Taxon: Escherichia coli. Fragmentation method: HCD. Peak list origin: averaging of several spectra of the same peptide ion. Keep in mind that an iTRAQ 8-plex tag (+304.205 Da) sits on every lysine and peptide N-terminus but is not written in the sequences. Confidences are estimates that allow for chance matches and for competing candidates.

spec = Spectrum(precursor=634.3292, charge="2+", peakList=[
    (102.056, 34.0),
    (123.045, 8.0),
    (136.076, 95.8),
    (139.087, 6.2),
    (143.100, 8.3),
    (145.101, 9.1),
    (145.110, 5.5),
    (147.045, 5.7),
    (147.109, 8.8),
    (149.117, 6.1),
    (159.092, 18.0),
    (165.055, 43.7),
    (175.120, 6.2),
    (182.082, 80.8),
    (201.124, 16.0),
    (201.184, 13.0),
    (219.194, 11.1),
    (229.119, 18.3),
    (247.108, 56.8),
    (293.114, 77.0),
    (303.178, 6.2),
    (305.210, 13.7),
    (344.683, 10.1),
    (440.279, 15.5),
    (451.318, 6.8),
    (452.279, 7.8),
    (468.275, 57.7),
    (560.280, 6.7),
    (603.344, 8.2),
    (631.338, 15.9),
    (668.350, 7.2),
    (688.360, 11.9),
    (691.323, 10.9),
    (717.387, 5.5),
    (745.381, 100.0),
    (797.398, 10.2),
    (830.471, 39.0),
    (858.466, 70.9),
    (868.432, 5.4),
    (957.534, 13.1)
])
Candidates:
  YYGGLVEY (0.99)
PTMs: only the fixed ones
Molecular formula: C54[13C]7H86N11[15N]O17
Monoisotopic mass: 1266.6439 Da
Explained intensity: 71%
Protein's organism: Escherichia coli
Order not shown by the fragments: none
Matched peaks:
| m/z | ion |
|---|---|
| 102.056 | Imm-E |
| 136.076 | Imm-Y |
| 182.082 | y1 |
| 201.124 | internal-VE-CO |
| 229.119 | internal-VE |
| 293.114 | y2-H2O |
| 305.210 | intact tag |
| 440.279 | a1 |
| 468.275 | b1 |
| 603.344 | a2 |
| 631.338 | b2 |
| 688.360 | b3 |
| 717.387 | a4 |
| 745.381 | b4 |
| 830.471 | a5 |
| 858.466 | b5 |
| 957.534 | b6 |